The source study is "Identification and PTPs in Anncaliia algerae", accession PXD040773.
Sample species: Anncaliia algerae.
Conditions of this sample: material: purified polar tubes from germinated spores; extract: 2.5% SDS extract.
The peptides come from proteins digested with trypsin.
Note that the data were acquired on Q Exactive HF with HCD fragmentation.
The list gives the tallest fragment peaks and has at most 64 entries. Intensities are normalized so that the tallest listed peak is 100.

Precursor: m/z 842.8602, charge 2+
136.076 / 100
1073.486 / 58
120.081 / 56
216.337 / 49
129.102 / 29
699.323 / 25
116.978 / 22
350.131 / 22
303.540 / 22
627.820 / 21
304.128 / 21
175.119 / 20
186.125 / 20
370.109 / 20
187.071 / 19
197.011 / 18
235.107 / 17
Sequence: EGYFDPNYSQSSYK
Match probability: 0.85
Close rivals: other [0.15]
Formula: C76H101N17O27
Mass error: +0.3 ppm
Intensity explained: 57%
Bond coverage: 4 of 13
Protein: Uncharacterized protein (H312_01564, A0A059F1P3)
Peak assignments:
699.323 y6
1073.486 y9
187.071 b2
350.131 b3
129.102 y1-H2O
120.081 Imm-F
136.076 Imm-Y